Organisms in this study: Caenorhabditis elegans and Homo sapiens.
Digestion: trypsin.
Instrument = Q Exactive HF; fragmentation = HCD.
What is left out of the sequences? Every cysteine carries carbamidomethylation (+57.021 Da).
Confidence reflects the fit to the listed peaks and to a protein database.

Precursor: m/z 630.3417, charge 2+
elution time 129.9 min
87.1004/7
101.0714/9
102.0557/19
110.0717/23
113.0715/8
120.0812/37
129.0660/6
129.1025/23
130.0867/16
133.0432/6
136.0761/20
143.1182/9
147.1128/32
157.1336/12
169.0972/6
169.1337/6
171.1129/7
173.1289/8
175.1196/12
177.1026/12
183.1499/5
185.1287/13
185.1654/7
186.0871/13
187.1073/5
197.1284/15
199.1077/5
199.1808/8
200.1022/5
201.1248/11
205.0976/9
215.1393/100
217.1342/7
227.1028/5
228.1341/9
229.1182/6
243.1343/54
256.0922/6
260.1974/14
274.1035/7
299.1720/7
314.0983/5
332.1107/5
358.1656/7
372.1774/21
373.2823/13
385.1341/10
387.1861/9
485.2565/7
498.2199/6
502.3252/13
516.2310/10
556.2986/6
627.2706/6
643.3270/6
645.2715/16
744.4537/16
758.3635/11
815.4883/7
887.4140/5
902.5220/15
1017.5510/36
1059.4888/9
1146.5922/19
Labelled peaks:
ion	m/z
a2	215.1393
b2	243.1343
y9	1017.5510
y1	147.1128
y1-H2O	129.1025
internal LEE	372.1774
y10	1146.5922
immonium E	102.0557
y1-NH3	130.0867
y6	744.4537
y8	902.5220
y2	260.1974
y4	502.3252
internal AL	185.1287
y3	373.2823
internal AL-CO	157.1336
b7	758.3635
b5	516.2310
internal DSAL	387.1861
y7	815.4883
b3	358.1656
internal DSA	274.1035
internal DSA-H2O	256.0922
b5-H2O	498.2199
internal EDS-H2O	314.0983
internal EDS	332.1107
Rank 1: IEDSALEELIK
Conf.: 0.99
Mods: none; Mass error: +2.5 ppm; Share of listed intensity explained: 58%; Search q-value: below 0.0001; Precursor neutral mass: 1258.669 Da